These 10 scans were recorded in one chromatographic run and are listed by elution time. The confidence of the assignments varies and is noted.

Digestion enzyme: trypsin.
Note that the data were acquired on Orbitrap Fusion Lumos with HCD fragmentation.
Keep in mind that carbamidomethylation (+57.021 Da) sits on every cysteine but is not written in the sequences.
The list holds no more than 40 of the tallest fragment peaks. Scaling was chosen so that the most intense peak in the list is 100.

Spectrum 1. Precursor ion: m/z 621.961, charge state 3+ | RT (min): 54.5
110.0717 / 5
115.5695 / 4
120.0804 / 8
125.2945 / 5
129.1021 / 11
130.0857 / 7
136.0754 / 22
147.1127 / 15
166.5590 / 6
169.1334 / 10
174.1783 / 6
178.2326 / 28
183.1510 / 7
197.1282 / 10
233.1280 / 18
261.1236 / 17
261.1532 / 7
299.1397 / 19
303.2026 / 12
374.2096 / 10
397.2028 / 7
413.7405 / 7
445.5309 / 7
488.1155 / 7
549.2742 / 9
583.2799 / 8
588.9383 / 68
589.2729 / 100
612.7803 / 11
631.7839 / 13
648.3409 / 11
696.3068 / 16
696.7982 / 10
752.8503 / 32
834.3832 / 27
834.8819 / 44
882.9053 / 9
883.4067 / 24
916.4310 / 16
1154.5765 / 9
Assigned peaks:
ion	m/z
y1 +K	147.11
y3 +GV	303.20
y5 +MN(+0.98)	549.27
y6 +V	648.34
y11++	631.78
y12++ +E	696.31
y13++ +L	752.85
y14++ +Y	834.38
y15++ +P	882.91
y15+++	588.94
b2 +VP	197.13
y1-H2O	129.10
y1-NH3	130.09
a2	169.13
int PYL	374.21
immonium H	110.07
immonium Y	136.08
y15+++ isotope	589.27
y14++ isotope	834.88
Candidate peptides: {"VPYLECSTEHVMN(+0.98)GVK": "almost certain"}
Modified residues: deamidation on N13

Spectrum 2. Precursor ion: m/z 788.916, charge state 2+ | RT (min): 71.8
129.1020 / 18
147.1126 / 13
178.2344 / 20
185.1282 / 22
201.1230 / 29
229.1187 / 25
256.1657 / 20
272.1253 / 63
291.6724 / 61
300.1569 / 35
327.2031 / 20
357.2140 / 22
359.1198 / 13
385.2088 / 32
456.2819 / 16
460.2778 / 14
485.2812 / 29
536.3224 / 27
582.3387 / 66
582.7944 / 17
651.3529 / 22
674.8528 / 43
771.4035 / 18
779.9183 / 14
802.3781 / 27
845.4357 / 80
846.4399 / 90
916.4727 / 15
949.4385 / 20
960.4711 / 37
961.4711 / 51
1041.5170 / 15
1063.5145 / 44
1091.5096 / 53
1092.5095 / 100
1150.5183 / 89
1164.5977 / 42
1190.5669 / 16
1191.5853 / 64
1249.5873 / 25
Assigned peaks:
ion	m/z
y4	536.32
y5 +N(+0.98)	651.35
y7 +QH	916.47
y8 +F	1063.51
y9 +T	1164.60
y9++	582.79
y11++ +AL	674.85
b2 +VE	229.12
b3 +A	300.16
b9	1041.52
b7-H2O	771.40
a2	201.12
precursor-H2O++	779.92
Candidate peptides: {"VEALTFQHN(+0.98)FLTR": "highly likely"}
Modified residues: deamidation on N9

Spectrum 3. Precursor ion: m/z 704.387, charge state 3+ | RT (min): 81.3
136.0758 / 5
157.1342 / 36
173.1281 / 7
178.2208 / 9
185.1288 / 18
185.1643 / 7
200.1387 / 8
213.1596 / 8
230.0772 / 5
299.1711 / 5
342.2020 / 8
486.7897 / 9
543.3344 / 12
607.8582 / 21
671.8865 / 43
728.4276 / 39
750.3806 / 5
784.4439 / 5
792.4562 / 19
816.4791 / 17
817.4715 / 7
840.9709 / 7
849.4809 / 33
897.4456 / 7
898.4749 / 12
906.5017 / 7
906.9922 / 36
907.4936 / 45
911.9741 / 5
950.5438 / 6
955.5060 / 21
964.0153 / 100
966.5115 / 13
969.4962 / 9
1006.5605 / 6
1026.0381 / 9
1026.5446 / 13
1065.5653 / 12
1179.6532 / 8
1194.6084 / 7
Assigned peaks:
ion	m/z
y8	816.48
y9++ +R	486.79
y10++ +L	543.33
y11++ +E	607.86
y12++ +Q	671.89
y13++ +L	728.43
y14++ +Q	792.46
y15++ +N	849.48
y16++ +D	906.99
y17++ +N	964.02
b2 +AL	185.13
b3 +N	299.17
b8	897.45
y15-NH3++	840.97
y16-NH3++	898.47
y17-NH3++	955.51
a2	157.13
int ND	230.08
y16++ isotope	907.49
Candidate peptides: {"ALNDNQLQELRPGGFLGLR": "almost certain"}
Modified residues: none

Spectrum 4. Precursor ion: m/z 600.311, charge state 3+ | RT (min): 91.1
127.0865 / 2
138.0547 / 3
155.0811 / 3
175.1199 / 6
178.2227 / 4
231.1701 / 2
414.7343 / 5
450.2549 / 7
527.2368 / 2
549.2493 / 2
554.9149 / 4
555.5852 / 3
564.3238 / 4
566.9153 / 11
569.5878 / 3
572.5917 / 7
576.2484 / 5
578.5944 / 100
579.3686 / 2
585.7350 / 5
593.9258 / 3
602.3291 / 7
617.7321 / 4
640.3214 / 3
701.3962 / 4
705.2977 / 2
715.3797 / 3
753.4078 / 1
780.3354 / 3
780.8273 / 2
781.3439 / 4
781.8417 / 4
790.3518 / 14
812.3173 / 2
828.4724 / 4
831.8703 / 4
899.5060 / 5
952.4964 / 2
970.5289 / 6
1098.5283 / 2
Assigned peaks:
ion	m/z
y1 +R	175.12
y5	602.33
y6 +V	701.40
b2 +PG	155.08
b4 +WW	527.24
b5 +L	640.32
b6 +L	753.41
b9 +DTE	1098.53
a2	127.09
Candidate peptides: {"PGWWLLDTEVGEIQR": "highly likely"}
Modified residues: none

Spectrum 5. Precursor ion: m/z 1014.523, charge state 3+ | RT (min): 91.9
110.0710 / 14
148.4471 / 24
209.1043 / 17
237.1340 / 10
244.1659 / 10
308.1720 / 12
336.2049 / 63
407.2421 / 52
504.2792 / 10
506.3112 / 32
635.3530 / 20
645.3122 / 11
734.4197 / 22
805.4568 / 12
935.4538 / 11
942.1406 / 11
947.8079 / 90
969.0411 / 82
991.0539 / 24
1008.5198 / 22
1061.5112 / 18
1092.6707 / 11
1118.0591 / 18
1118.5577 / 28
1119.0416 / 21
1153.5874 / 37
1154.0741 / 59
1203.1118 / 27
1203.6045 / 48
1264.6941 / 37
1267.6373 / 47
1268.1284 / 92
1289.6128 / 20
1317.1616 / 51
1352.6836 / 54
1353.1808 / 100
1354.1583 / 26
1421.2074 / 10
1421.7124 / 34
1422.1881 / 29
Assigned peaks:
ion	m/z
y6	734.42
y7 +A	805.46
b20++	1118.56
b21++ +A	1154.07
y22-NH3++	1203.11
b23-H2O++	1268.13
precursor-NH3+++	1008.52
immonium H	110.07
y22-NH3++ isotope	1203.60
Candidate peptides: {"Q(+0.98)LQFTTWPDHSVPEAPSSLLAFVELAR isolated at M+1": "less likely", "QLQFTTWPDHSVPEAPSSLLAFVELAR isolated at M+2": "less likely", "QLQ(+0.98)FTTWPDHSVPEAPSSLLAFVELAR isolated at M+1": "less likely"}
The extra dalton could be deamidation or an isotope peak.

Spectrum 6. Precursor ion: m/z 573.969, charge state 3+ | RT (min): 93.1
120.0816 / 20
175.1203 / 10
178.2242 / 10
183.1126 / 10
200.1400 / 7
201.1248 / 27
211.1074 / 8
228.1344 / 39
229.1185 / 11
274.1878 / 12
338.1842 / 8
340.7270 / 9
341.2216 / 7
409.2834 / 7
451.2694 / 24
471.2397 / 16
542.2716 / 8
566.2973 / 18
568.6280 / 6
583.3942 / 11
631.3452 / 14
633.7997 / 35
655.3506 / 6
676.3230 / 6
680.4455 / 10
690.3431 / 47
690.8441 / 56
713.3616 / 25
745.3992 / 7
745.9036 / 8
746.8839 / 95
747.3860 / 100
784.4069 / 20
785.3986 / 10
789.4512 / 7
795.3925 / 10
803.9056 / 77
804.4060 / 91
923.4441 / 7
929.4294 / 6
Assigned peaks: no ion series assigned
Candidate peptides: unassigned

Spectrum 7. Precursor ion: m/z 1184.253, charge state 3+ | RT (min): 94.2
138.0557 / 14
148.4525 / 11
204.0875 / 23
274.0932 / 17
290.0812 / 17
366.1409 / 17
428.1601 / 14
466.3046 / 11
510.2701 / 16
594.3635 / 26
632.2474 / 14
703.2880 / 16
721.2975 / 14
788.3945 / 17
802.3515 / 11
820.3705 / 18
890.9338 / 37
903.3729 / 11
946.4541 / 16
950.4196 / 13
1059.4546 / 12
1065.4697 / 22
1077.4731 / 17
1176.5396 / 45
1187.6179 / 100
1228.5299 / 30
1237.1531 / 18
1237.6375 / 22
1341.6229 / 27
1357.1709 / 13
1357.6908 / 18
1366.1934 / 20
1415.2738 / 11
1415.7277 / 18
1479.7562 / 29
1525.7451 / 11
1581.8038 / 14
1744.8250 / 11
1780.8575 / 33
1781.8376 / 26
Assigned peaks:
ion	m/z
y4	510.27
y8	1065.47
y9 +Y	1228.53
y10 +L	1341.62
y12 +AI	1525.75
y15 +PAS	1780.86
y15++	890.93
y22++	1237.64
y24++ +QE	1366.19
y25++ +V	1415.73
y27++ +GA	1479.76
y29++ +GF	1581.80
b2 +EC	290.08
b7	721.30
b8 +V	820.37
b10 +QE	1077.47
b11 +V	1176.54
y16-H2O++	946.45
y24-H2O++	1357.17
y24-NH3++	1357.69
b4-H2O	428.16
b6-H2O	632.25
b7-H2O	703.29
b8-H2O	802.35
b10-H2O	1059.45
int PVGLV	466.30
Candidate peptides: {"ECVGFGAVQEVPVGLVQ(+0.98)PASAILYDYYNPEHK": "about even", "ECVGFGAVQEVPVGLVQPASAILYDYYNPEHK isolated at M+1": "less likely", "ECVGFGAVQ(+0.98)EVPVGLVQPASAILYDYYNPEHK": "less likely"}

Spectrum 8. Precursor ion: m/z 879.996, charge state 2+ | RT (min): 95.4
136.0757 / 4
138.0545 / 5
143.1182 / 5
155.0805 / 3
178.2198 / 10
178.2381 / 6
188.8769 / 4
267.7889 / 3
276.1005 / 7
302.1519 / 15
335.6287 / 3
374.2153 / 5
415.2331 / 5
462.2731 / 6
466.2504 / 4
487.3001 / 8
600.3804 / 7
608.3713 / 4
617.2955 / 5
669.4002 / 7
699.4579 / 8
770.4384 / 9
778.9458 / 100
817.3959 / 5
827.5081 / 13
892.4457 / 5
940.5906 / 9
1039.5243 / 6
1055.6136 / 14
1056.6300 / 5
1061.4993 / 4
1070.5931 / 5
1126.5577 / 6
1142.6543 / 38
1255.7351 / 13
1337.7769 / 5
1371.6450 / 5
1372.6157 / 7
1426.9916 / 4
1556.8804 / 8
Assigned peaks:
ion	m/z
y3 +QAR	374.22
y4 +I	487.30
y5 +I	600.38
y6 +V	699.46
y7 +Q	827.51
y8 +I	940.59
y9 +D	1055.61
y10 +S	1142.65
y11 +L	1255.74
y14 +PGF	1556.88
y14++	778.95
y14-NH3++	770.44
int PG	155.08
int PGF	302.15
int PGFL	415.23
int PGFLSD	617.30
Candidate peptides: {"TTPGFLSDIQVIIQAR": "almost certain"}
Modified residues: none

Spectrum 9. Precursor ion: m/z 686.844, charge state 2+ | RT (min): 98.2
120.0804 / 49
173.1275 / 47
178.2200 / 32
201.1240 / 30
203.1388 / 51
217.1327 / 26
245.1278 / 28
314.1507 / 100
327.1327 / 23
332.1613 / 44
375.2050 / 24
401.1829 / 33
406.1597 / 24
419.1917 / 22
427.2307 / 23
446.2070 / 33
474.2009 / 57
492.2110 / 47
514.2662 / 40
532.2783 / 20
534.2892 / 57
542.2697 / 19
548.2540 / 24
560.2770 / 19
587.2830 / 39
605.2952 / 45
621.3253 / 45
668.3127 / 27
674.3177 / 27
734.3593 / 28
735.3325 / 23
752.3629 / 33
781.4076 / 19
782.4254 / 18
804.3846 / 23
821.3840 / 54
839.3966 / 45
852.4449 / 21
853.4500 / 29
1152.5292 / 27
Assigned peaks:
ion	m/z
y2 +IA	203.14
y5 +PFS	534.29
y6 +S	621.33
b4	492.21
b5 +I	605.30
b6 +F	752.36
b7 +S	839.40
b3-H2O	327.13
b4-H2O	474.20
b5-H2O	587.28
b6-H2O	734.36
b6-NH3	735.33
b7-H2O	821.38
b10-H2O	1152.53
int SI-CO	173.13
int SI	201.12
int PF-CO	217.13
int PF	245.13
int FSP-H2O	314.15
int FSP	332.16
int NFI	375.21
int SPFS	419.19
immonium F	120.08
Candidate peptides: {"ETNFIFSPFSIA": "highly likely"}
Modified residues: none

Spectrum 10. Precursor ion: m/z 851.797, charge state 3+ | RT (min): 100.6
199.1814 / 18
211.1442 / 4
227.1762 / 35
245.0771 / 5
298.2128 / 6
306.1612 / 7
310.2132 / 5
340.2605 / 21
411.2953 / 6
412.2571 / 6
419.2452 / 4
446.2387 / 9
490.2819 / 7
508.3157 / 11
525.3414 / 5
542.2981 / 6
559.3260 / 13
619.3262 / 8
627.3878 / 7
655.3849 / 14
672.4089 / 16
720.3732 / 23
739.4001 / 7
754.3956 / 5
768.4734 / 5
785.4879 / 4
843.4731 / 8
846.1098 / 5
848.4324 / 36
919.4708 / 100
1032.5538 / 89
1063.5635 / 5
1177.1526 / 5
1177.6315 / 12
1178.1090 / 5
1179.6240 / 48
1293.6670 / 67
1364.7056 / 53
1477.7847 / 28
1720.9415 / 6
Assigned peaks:
ion	m/z
y19++	1063.56
precursor-NH3+++	846.11
Candidate peptides: {"SLGGLAELLELDLTANQLTHLPGR with a sodium ion in place of a proton (+21.982 Da); the site is not settled": "about even"}